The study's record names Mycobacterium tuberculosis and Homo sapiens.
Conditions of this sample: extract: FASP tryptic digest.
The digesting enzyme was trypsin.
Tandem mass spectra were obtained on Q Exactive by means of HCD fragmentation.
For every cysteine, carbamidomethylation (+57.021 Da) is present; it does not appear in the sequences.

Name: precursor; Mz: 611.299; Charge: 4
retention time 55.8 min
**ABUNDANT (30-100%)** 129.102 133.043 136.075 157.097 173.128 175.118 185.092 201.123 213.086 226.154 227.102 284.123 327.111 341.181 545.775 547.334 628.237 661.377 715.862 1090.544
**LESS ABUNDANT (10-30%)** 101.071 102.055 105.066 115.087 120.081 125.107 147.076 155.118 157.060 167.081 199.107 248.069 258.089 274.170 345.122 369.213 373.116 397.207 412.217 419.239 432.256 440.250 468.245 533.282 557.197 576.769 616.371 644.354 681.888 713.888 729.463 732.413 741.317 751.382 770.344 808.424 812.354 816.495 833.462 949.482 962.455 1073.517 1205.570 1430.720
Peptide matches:
- LSPSCPDALAPKDPCTANPFRK: probable, 90%
Modified residues: only the fixed ones
Calculated mass: 2441.1832 Da
Intensity explained: 58%
Precursor neutral mass: 2441.167 Da
Peak assignments: 120.081 -> Imm-F | 129.102 -> y1-H2O | 133.043 -> Imm-C(cam) | 173.128 -> a2 | 201.123 -> b2 | 274.170 -> y4++ | 284.123 -> int PDA | 327.111 -> int PSC-H2O | 341.181 -> int PKD | 345.122 -> int PSC | 373.116 -> int CPD | 397.207 -> int PDAL | 412.217 -> int APKD | 468.245 -> int PDALA | 545.775 -> y9++ | 547.334 -> y4 | 557.197 -> int PSCPD | 628.237 -> int PSCPDA | 644.354 -> y5-NH3 | 661.377 -> y5 | 715.862 -> y12++ | 732.413 -> y6 | 751.382 -> y13++ | 833.462 -> y7 | 949.482 -> y17++ | 1073.517 -> y9-NH3 | 1090.544 -> y9 | 1205.570 -> y10 | 1430.720 -> y12